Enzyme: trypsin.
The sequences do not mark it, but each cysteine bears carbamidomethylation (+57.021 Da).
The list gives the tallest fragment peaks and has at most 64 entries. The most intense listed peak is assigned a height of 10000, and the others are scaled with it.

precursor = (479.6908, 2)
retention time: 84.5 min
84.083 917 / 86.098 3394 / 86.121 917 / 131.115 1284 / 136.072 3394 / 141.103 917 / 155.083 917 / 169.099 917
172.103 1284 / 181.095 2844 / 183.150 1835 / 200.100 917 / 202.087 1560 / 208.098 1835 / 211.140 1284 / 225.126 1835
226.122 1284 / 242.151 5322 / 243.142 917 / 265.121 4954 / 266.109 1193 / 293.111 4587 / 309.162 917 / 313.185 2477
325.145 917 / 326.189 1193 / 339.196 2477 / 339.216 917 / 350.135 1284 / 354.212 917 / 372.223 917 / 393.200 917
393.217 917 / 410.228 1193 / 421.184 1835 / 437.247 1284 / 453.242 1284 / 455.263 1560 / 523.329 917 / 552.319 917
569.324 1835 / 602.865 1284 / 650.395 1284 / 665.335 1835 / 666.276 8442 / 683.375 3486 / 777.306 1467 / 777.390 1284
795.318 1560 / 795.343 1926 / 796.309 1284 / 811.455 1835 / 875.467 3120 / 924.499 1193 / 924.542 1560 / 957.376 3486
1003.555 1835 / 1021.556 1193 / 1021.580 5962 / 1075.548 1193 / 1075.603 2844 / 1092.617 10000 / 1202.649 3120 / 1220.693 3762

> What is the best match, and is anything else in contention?
YEGMGCNK (confidence 0.99)

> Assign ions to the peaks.
84.083 → imm(K-17)
136.072 → a1
243.142 → y2-18
265.121 → a2
293.111 → b2
350.135 → b3
421.184 → y3
666.276 → y6
777.306 → y7-18
795.318 → y7
796.309 → y7 M+1

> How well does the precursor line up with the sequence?
Theoretical m/z 479.6915; mass error -1.4 ppm.